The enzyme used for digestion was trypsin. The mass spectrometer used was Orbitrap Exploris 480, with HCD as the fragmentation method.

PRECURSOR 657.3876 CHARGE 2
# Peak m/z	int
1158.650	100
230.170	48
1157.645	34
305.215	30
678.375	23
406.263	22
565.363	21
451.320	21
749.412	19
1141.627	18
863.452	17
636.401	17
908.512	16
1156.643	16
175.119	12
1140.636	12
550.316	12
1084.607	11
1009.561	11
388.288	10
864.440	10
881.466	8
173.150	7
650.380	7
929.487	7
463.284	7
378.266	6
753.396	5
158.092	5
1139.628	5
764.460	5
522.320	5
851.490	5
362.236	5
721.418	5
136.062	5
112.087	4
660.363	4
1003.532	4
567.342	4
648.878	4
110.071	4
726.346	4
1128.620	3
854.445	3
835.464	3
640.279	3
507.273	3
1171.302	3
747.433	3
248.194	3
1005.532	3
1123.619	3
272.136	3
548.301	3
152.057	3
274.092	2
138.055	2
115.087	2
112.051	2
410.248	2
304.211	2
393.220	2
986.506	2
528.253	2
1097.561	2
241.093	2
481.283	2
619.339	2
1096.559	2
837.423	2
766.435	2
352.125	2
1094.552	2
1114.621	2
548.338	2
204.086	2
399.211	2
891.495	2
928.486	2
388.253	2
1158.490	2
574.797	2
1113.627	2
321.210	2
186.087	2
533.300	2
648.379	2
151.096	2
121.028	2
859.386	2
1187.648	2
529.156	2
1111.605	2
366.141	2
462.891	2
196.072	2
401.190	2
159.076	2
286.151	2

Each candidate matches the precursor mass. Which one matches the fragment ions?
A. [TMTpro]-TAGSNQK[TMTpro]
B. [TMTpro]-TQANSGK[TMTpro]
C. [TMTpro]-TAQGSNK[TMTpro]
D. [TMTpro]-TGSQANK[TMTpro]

[TMTpro]-TGSQANK[TMTpro], option D. Tally of matched b and y ions: 4 for A, 4 for B, 6 for C and 12 for D.

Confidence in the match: very strong
Marked peaks:
305.215  cleaved tag
378.266  a1
406.263  b1
451.320  y1
463.284  b2
522.320  a3
548.338  y2-NH3
550.316  b3
565.363  y2
636.401  y3
648.379  parent-H2O^2
648.878  parent-NH3^2
650.380  a4
660.363  b4-H2O
678.375  b4
721.418  a5
747.433  y4-NH3
749.412  b5
764.460  y4
835.464  a6
851.490  y5
863.452  b6
908.512  y6